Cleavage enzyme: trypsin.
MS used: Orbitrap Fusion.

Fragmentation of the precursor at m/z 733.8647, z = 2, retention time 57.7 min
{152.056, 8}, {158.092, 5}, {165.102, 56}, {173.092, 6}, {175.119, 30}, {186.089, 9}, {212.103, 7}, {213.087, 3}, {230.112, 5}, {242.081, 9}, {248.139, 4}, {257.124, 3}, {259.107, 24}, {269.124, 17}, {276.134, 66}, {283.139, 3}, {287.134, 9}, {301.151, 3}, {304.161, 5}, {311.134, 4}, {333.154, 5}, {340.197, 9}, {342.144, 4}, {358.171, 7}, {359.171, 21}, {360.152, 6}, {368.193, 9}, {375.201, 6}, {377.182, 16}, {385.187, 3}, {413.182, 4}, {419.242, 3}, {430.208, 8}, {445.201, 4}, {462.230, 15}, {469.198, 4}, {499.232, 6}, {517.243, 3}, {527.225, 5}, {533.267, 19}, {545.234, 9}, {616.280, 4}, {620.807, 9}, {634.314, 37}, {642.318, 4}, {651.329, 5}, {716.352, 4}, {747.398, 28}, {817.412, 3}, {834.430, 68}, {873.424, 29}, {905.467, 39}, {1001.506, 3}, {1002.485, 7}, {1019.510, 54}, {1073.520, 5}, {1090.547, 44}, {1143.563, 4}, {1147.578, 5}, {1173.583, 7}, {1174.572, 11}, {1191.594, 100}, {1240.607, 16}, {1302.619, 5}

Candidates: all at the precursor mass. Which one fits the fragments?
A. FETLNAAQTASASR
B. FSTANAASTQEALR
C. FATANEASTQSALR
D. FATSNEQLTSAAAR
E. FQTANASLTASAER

FQTANASLTASAER, choice E. In terms of matched b and y ions, the counts are 1 for A, 1 for B, 2 for C, 2 for D and 14 for E.

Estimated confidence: 0.99
Assignments: 175.119: y1, 304.161: y2, 375.201: y3, 462.230: y4, 533.267: y5, 634.314: y6, 747.398: y7, 834.430: y8, 905.467: y9, 1019.510: y10, 1090.547: y11, 1191.594: y12, 276.134: b2, 377.182: b3, 158.092: y1-NH3, 287.134: y2-NH3, 358.171: y3-NH3, 445.201: y4-NH3, 1001.506: y10-H2O, 1002.485: y10-NH3, 1073.520: y11-NH3, 1173.583: y12-H2O, 1174.572: y12-NH3, 1302.619: y13-NH3, 651.329: y13-H2O^2, 259.107: b2-NH3, 359.171: b3-H2O, 360.152: b3-NH3, 430.208: b4-H2O, 545.234: b5-NH3, 248.139: a2, 173.092: internal-TA, 186.089: internal-AN, 212.103: internal-QT-H2O, 230.112: internal-QT, 257.124: internal-ANA, 283.139: internal-QTA-H2O, 301.151: internal-QTA
Looks chimeric with: KVPGNVPNQDMLR [z=2] - 419.242: y3, 873.424: y7, 1143.563: y10, 1240.607: y11